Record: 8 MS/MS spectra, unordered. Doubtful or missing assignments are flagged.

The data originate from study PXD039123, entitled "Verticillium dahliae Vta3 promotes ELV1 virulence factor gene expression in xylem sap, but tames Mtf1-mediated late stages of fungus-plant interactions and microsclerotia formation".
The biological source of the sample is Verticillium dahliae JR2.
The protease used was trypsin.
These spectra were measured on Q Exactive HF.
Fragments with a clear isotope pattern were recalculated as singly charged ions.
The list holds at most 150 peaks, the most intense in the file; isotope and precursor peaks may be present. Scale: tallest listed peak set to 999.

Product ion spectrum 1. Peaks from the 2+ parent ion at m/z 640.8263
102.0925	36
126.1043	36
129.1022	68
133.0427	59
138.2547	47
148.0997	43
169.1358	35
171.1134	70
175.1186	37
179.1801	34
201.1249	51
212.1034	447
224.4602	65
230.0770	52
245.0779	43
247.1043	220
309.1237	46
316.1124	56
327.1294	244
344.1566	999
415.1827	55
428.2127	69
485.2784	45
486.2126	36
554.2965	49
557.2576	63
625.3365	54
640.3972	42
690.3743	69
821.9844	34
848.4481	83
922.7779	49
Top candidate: VAEDVAAAPIPNN 99%
Monoisotopic mass: 1279.6408 Da
Interpreted peaks:
247.1043  y_2
344.1566  y_3
554.2965  y_5
625.3365  y_6
171.1134  b_2
415.1827  b_4
230.0770  y_2-NH3
327.1294  y_3-NH3
212.1034  internal-PN
245.0779  internal-ED
316.1124  internal-AED

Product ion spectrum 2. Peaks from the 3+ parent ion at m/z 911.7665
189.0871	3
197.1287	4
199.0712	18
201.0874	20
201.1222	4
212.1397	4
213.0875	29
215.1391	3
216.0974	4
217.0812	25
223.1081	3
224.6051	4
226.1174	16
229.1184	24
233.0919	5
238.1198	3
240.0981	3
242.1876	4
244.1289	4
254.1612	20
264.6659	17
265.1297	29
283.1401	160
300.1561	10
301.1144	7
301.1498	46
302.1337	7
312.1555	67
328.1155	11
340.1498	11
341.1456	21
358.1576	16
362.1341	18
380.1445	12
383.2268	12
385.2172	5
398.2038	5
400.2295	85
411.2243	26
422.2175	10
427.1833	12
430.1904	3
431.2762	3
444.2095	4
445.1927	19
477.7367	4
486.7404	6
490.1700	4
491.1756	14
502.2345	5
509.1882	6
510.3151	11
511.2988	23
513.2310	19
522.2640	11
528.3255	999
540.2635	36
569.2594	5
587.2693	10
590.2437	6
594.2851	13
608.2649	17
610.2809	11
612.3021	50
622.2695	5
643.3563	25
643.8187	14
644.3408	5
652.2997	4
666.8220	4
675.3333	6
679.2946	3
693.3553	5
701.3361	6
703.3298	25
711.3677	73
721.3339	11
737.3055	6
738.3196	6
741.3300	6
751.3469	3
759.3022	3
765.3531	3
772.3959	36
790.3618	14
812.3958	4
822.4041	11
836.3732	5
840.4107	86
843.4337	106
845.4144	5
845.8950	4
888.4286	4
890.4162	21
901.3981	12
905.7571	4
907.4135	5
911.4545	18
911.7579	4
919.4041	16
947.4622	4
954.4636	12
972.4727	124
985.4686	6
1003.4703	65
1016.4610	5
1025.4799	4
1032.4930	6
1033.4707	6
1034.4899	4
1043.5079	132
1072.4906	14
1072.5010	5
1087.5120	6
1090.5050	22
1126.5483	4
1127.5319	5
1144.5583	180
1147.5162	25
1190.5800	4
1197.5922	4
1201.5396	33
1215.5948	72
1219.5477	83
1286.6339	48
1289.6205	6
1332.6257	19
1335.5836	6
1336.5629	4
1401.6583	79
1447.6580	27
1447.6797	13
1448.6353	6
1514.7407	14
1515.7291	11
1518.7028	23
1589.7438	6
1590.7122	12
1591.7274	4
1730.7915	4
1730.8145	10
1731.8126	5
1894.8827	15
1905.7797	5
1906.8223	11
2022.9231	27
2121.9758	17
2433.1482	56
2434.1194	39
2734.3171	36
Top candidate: N[+0.9840]GKPDVVEYSEIDAATAEAEDPRQK 99%
Monoisotopic mass: 2732.2777 Da
Interpreted peaks:
431.2762  y_3
528.3255  y_4
264.6659  y_4(2+)
643.3563  y_5
772.3959  y_6
843.4337  y_7
422.2175  y_7(2+)
972.4727  y_8
486.7404  y_8(2+)
1043.5079  y_9
522.2640  y_9(2+)
1144.5583  y_10
1215.5948  y_11
1286.6339  y_12
643.8187  y_12(2+)
1401.6583  y_13
701.3361  y_13(2+)
1514.7407  y_14
822.4041  y_15(2+)
1730.8145  y_16
2022.9231  y_18
2121.9758  y_19
2433.1482  y_22
301.1498  b_3
398.2038  b_4
513.2310  b_5
612.3021  b_6
711.3677  b_7
840.4107  b_8
1003.4703  b_9
502.2345  b_9(2+)
1090.5050  b_10
1219.5477  b_11
610.2809  b_11(2+)
1332.6257  b_12
666.8220  b_12(2+)
1447.6580  b_13
1518.7028  b_14
1589.7438  b_15
845.8950  b_16(2+)
510.3151  y_4-H2O
511.2988  y_4-NH3
954.4636  y_8-H2O
477.7367  y_8-H2O(2+)
1126.5483  y_10-H2O
1127.5319  y_10-NH3
1197.5922  y_11-H2O
283.1401  b_3-H2O
594.2851  b_6-H2O
693.3553  b_7-H2O
985.4686  b_9-H2O
1072.4906  b_10-H2O
1201.5396  b_11-H2O
751.3469  b_14-NH3(2+)
905.7571  precursor-H2O(3+)
189.0871  internal-SE-CO
199.0712  internal-SE-H2O
201.0874  internal-AE
201.1222  internal-VE-CO
213.0875  internal-PD
217.0812  internal-SE
226.1174  internal-AAT-H2O
229.1184  internal-VE
244.1289  internal-AAT
254.1612  internal-PR
300.1561  internal-IDA
302.1337  internal-TAE
312.1555  internal-PDV
362.1341  internal-EYS-H2O
380.1445  internal-EYS
411.2243  internal-PDVV
445.1927  internal-SEID
509.1882  internal-EYSE
540.2635  internal-PDVVE
703.3298  internal-PDVVEY
1731.8126  y_16 isotope

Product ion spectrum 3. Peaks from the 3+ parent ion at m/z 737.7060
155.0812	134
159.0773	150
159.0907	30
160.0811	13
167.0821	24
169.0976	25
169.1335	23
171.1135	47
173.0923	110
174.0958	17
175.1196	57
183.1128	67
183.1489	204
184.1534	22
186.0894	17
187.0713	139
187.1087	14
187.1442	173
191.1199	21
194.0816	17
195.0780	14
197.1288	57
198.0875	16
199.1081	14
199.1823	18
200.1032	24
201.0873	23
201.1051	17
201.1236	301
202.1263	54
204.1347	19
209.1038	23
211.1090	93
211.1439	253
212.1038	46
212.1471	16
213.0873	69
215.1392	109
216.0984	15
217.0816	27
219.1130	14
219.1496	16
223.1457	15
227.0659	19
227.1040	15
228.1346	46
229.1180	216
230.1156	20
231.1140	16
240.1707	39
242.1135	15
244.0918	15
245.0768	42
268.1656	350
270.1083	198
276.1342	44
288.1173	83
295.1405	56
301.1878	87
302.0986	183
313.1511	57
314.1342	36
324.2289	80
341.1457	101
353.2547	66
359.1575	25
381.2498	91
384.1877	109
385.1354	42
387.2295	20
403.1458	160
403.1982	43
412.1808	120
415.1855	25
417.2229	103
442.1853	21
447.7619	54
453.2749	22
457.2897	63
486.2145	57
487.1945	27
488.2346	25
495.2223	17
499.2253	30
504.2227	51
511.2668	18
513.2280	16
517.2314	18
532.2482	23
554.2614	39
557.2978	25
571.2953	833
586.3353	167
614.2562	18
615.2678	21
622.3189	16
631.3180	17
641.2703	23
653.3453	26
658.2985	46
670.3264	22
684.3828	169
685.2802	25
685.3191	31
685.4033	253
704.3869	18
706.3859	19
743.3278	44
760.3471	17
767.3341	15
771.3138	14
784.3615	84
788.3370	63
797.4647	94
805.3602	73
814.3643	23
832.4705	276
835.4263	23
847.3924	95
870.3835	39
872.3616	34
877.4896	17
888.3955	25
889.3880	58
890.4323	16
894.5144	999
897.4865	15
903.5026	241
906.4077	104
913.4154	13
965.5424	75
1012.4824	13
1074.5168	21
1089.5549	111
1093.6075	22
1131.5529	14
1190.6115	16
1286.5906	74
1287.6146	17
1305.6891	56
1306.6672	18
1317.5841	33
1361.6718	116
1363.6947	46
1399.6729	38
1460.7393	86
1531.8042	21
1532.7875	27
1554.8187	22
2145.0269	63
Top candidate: QFNNPGFTPN[+0.9840]GAAPLLPNQGR 90%
Monoisotopic mass: 2210.0869 Da
Interpreted peaks:
175.1196  y_1
571.2953  y_5
684.3828  y_6
797.4647  y_7
894.5144  y_8
447.7619  y_8(2+)
965.5424  y_9
1093.6075  y_11
1305.6891  y_13
653.3453  y_13(2+)
276.1342  b_2
504.2227  b_4
658.2985  b_6
805.3602  b_7
906.4077  b_8
1317.5841  b_13
554.2614  y_5-NH3
877.4896  y_8-NH3
486.2145  b_4-H2O
487.1945  b_4-NH3
641.2703  b_6-NH3
788.3370  b_7-NH3
888.3955  b_8-H2O
889.3880  b_8-NH3
200.1032  internal-GAA
244.0918  internal-N[+0.9840]GA
270.1083  internal-PN[+0.9840]G
314.1342  internal-TPN[+0.9840]
324.2289  internal-PLL
341.1457  internal-PN[+0.9840]GA
403.1982  internal-PGFT
412.1808  internal-PN[+0.9840]GAA

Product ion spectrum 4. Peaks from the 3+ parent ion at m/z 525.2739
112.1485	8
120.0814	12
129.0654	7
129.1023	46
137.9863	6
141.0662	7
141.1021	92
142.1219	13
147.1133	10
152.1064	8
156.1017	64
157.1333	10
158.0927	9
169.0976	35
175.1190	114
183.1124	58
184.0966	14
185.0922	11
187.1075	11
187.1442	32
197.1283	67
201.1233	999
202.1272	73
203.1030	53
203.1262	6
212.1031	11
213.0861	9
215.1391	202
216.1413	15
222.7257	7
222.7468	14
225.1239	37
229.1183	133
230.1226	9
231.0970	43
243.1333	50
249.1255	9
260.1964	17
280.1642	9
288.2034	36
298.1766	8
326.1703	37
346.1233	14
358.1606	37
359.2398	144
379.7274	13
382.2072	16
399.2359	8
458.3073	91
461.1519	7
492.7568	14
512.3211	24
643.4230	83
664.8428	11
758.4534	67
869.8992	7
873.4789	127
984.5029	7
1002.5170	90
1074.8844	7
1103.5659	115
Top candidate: DIELTEDDK[+57.0215]VALR 75%
Interpreted peaks:
175.1190  y_1
288.2034  y_2
359.2398  y_3
458.3073  y_4
643.4230  y_5
758.4534  y_6
379.7274  y_6(2+)
873.4789  y_7
1002.5170  y_8
1103.5659  y_9
229.1183  b_2
358.1606  b_3
158.0927  y_1-NH3
984.5029  y_8-H2O
492.7568  y_8-H2O(2+)
664.8428  y_11-NH3(2+)
201.1233  a_2
187.1442  internal-LT-CO
197.1283  internal-LT-H2O
203.1030  internal-TE-CO
213.0861  internal-TE-H2O
215.1391  internal-LT
225.1239  internal-IE-H2O
231.0970  internal-TE
243.1333  internal-IE
346.1233  internal-TED
461.1519  internal-TEDD
202.1272  a_2 isotope
216.1413  internal-LT isotope
230.1226  b_2 isotope

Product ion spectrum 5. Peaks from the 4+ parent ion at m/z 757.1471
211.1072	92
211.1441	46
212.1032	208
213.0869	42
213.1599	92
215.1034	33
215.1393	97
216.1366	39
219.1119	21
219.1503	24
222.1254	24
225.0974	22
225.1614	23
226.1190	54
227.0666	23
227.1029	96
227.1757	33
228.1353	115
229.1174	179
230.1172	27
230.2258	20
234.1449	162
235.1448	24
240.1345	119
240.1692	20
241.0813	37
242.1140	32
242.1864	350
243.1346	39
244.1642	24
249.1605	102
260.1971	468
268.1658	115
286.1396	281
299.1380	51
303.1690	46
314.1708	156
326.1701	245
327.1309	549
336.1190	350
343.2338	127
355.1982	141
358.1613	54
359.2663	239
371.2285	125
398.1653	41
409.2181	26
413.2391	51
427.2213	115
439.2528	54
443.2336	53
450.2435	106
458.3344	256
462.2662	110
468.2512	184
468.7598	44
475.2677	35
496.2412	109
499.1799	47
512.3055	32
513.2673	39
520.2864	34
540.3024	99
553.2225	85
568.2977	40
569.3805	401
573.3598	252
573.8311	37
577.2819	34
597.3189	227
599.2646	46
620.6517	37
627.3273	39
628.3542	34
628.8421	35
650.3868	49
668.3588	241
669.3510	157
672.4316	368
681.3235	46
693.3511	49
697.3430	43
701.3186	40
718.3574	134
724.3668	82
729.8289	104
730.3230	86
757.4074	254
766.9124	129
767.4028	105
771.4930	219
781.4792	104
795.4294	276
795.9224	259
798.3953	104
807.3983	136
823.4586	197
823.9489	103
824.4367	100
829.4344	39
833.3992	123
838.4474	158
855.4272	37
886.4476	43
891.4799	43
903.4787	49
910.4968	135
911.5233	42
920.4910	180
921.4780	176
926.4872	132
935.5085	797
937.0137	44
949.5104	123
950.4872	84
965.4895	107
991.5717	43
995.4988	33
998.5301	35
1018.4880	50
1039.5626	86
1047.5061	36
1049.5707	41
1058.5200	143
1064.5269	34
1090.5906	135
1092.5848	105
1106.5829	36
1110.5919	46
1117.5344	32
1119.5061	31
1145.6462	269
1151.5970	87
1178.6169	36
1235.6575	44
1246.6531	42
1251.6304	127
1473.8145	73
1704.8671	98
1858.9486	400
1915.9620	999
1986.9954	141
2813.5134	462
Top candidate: LKTPIDLEEAPNDPEKE[+57.0215]DYVVDVVLK 50% / LKTPIDLEEAPNDPEK[+57.0215]EDYVVDVVLK 10% / LKTPIDLEEAPNDPEKED[+57.0215]YVVDVVLK 5%
Interpreted peaks for the first candidate:
260.1971  y_2
359.2663  y_3
458.3344  y_4
573.3598  y_5
672.4316  y_6
771.4930  y_7
1049.5707  y_9
1235.6575  y_10
795.4294  y_13(2+)
1704.8671  y_14
1915.9620  y_16
1986.9954  y_17
1058.5200  y_18(2+)
242.1864  b_2
343.2338  b_3
781.4792  b_7
1039.5626  b_9
520.2864  b_9(2+)
1110.5919  b_10
767.4028  b_14(2+)
225.1614  b_2-NH3
650.3868  b_6-H2O
1092.5848  b_10-H2O
1119.5061  b_19-NH3(2+)
314.1708  internal-VVD
326.1701  internal-PID
327.1309  internal-PND
355.1982  internal-PEK
358.1613  internal-DLE
398.1653  internal-APND
413.2391  internal-VVDV
427.2213  internal-TPID
439.2528  internal-PIDL
553.2225  internal-PNDPE
568.2977  internal-PIDLE
681.3235  internal-PNDPEK
697.3430  internal-PIDLEE

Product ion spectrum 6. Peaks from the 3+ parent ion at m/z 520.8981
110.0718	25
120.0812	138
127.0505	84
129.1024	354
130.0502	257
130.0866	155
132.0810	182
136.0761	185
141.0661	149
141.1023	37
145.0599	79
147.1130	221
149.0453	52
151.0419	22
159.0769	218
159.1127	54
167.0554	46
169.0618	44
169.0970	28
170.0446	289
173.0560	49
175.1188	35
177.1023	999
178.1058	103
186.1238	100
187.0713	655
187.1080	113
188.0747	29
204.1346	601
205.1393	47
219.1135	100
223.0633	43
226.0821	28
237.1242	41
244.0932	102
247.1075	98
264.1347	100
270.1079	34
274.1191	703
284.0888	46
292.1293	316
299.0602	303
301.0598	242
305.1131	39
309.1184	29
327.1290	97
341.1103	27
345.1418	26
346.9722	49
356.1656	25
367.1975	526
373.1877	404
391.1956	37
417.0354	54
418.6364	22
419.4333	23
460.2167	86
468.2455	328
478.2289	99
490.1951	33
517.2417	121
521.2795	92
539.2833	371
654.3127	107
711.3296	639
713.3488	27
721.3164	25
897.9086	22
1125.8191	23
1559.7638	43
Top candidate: [+57.0215]-FSVSGEGEGDATYGK 75%
Interpreted peaks:
147.1130  y_1
204.1346  y_2
367.1975  y_3
468.2455  y_4
539.2833  y_5
654.3127  y_6
711.3296  y_7
356.1656  y_7(2+)
292.1293  b_2
391.1956  b_3
478.2289  b_4
721.3164  b_7
129.1024  y_1-H2O
130.0866  y_1-NH3
186.1238  y_2-H2O
187.1080  y_2-NH3
274.1191  b_2-H2O
373.1877  b_3-H2O
460.2167  b_4-H2O
517.2417  b_5-H2O
177.1023  a_1
264.1347  a_2
127.0505  internal-SG-H2O
145.0599  internal-SG
159.0769  internal-GE-CO
169.0618  internal-GE-H2O
173.0560  internal-GD
187.0713  internal-GE
226.0821  internal-GEG-H2O
244.0932  internal-GEG
345.1418  internal-GDAT
120.0812  F immonium
136.0761  Y immonium
178.1058  a_1 isotope
188.0747  internal-GE isotope
205.1393  y_2 isotope

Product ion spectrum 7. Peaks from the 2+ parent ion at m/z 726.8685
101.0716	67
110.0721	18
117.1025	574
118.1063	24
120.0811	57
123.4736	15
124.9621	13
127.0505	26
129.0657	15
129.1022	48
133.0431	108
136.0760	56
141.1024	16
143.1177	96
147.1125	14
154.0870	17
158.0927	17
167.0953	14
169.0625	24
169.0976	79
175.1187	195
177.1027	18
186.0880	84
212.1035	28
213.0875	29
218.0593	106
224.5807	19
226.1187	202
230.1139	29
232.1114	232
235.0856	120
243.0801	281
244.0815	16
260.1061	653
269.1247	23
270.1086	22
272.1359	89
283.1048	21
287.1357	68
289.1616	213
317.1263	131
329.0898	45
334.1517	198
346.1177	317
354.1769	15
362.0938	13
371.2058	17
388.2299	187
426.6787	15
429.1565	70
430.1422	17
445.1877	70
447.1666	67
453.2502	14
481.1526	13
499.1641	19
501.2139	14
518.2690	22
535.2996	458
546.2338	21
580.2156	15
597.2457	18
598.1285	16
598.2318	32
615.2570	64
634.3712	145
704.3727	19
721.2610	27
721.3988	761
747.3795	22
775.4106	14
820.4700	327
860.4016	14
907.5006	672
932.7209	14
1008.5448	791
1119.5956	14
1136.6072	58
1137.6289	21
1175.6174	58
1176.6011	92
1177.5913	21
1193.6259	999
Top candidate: VC[+57.0215]GQTSVSVFVNR 99%
Monoisotopic mass: 1451.7191 Da
Interpreted peaks:
175.1187  y_1
289.1616  y_2
388.2299  y_3
535.2996  y_4
634.3712  y_5
721.3988  y_6
820.4700  y_7
907.5006  y_8
1008.5448  y_9
1136.6072  y_10
1193.6259  y_11
260.1061  b_2
317.1263  b_3
445.1877  b_4
546.2338  b_5
158.0927  y_1-NH3
272.1359  y_2-NH3
371.2058  y_3-NH3
518.2690  y_4-NH3
704.3727  y_6-NH3
1175.6174  y_11-H2O
1176.6011  y_11-NH3
615.2570  b_6-H2O
232.1114  a_2
186.0880  internal-GQ
212.1035  internal-QT-H2O
218.0593  internal-C[+57.0215]G
230.1139  internal-QT
269.1247  internal-GQT-H2O
287.1357  internal-GQT
346.1177  internal-C[+57.0215]GQ
447.1666  internal-C[+57.0215]GQT
101.0716  Q immonium
120.0811  F immonium
133.0431  C(cam) immonium

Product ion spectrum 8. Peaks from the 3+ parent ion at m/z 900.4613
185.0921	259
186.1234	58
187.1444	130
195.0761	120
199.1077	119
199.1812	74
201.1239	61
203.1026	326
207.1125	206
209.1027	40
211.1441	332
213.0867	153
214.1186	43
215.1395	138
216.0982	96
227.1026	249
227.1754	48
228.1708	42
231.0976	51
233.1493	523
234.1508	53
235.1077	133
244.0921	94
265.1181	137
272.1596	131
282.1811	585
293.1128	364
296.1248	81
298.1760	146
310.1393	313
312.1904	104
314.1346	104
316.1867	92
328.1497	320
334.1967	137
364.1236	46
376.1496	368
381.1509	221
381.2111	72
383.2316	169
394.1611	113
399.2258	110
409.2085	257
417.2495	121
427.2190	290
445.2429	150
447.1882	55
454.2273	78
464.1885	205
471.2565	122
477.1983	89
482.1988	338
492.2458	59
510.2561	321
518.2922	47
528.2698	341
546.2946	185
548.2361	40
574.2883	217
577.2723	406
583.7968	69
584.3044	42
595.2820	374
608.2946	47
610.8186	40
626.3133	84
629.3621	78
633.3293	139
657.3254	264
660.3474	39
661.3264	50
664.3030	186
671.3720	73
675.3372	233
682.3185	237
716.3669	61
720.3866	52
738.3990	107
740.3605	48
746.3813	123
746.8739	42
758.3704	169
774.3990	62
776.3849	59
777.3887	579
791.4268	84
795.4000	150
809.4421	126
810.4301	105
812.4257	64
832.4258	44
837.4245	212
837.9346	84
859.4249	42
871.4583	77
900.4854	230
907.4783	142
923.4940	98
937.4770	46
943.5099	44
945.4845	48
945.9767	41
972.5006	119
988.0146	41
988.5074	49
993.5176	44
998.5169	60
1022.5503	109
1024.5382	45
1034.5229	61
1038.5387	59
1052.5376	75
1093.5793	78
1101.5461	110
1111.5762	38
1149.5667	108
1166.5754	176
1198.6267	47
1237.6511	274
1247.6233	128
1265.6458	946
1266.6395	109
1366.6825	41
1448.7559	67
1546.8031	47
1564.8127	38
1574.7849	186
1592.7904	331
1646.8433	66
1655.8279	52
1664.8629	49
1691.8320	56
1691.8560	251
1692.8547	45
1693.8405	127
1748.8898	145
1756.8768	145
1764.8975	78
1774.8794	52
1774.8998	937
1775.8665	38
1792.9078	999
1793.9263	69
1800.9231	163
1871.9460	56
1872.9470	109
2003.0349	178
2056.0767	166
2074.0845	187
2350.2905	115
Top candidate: [+57.0215]-DAHTISLKENVPETVTPLAYETTI 70%
Interpreted peaks:
233.1493  y_2
334.1967  y_3
810.4301  y_7
907.4783  y_8
244.0921  b_2
381.1509  b_3
482.1988  b_4
595.2820  b_5
682.3185  b_6
795.4000  b_7
923.4940  b_8
1052.5376  b_9
1166.5754  b_10
583.7968  b_10(2+)
1265.6458  b_11
633.3293  b_11(2+)
746.3813  b_13(2+)
1592.7904  b_14
1691.8560  b_15
1792.9078  b_16
945.4845  b_17(2+)
2003.0349  b_18
2074.0845  b_19
215.1395  y_2-H2O
316.1867  y_3-H2O
608.2946  y_5-H2O
464.1885  b_4-H2O
577.2723  b_5-H2O
664.3030  b_6-H2O
777.3887  b_7-H2O
1034.5229  b_9-H2O
1149.5667  b_10-NH3
1247.6233  b_11-H2O
1574.7849  b_14-H2O
837.4245  b_15-H2O(2+)
1774.8998  b_16-H2O
1871.9460  b_17-H2O
1872.9470  b_17-NH3
993.5176  b_18-NH3(2+)
2056.0767  b_19-H2O
216.0982  a_2
1024.5382  a_9
1237.6511  a_11
185.0921  internal-TT-H2O
186.1234  internal-NV-CO
199.1077  internal-TP
201.1239  internal-IS
203.1026  internal-TT
207.1125  internal-AY-CO
209.1027  internal-AH
211.1441  internal-PL
213.0867  internal-ET-H2O
214.1186  internal-NV
227.1026  internal-PE
231.0976  internal-ET
235.1077  internal-AY
265.1181  internal-YE-CO
282.1811  internal-PLA
293.1128  internal-YE
298.1760  internal-VTP
310.1393  internal-PET-H2O
312.1904  internal-TPL
328.1497  internal-PET
376.1496  internal-YET-H2O
383.2316  internal-TPLA
394.1611  internal-YET
399.2258  internal-TVTP
427.2190  internal-VPET
445.2429  internal-PLAY
471.2565  internal-KENV
528.2698  internal-PETVT
574.2883  internal-PLAYE
675.3372  internal-PLAYET
234.1508  y_2 isotope
1266.6395  b_11 isotope
1692.8547  b_15 isotope
1793.9263  b_16 isotope